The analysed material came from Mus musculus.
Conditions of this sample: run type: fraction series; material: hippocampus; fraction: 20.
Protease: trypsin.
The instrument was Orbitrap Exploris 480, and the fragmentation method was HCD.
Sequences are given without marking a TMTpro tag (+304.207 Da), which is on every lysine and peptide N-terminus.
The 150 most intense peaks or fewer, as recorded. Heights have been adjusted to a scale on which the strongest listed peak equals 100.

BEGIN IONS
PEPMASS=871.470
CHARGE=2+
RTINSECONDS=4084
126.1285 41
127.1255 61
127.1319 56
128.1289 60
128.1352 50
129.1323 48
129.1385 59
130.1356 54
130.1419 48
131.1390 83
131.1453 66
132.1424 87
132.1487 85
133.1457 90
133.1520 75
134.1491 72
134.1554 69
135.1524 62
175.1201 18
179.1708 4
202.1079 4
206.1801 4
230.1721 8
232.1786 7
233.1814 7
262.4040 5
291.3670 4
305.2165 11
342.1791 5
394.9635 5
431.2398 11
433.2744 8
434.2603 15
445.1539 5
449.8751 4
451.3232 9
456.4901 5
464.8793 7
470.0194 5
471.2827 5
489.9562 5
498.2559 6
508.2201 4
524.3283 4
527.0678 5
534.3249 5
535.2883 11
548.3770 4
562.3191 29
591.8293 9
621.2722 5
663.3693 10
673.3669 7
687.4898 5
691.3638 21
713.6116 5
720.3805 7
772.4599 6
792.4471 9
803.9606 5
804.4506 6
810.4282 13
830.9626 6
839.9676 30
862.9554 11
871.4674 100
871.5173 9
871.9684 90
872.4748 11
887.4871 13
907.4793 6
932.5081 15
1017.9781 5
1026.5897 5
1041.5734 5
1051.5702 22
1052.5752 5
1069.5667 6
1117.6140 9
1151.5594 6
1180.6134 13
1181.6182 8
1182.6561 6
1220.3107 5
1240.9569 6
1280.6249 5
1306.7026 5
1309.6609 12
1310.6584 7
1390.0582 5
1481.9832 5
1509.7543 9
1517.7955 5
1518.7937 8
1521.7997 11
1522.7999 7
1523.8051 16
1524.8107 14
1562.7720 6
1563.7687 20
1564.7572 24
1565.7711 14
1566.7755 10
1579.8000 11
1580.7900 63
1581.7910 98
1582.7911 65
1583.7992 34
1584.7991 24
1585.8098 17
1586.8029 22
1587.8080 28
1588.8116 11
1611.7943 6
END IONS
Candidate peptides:
1) QEELQHLEQQR, probability 0.99
Modified residues: only the fixed ones
Bonds covered: 10 of 10
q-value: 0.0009
Protein match: Plectin (Plec, Q9QXS1)
Residues whose order the peaks leave open: none
Fragment ions: y1 175.1201 | y3 431.2398 | y5 673.3669 | y6 810.4282 | y8 1051.5702 | y9 1180.6134 | y10 1309.6609 | b1 433.2744 | b2 562.3191 | b3 691.3638 | b4 804.4506 | b5 932.5081 | b6 1069.5667 | b6^2 535.2883 | b7 1182.6561 | b7^2 591.8293 | b9^2 720.3805 | a2 534.3249 | a3 663.3693 | a6 1041.5734 | parent-NH3^2 862.9554 | parent^2 871.4674 | tag ion 305.2165 | tag reporter 126.1285 | tag reporter 127.1255 | tag reporter 127.1319 | tag reporter 128.1289 | tag reporter 128.1352 | tag reporter 129.1323 | tag reporter 129.1385 | tag reporter 130.1356 | tag reporter 130.1419 | tag reporter 131.1390 | tag reporter 131.1453 | tag reporter 132.1424 | tag reporter 132.1487 | tag reporter 133.1457 | tag reporter 133.1520 | tag reporter 134.1491 | tag reporter 134.1554 | tag reporter 135.1524 | parent^2 M+1 871.9684 | parent^2 M+2 872.4748 | y8 M+1 1052.5752 | y9 M+1 1181.6182 | y10 M+1 1310.6584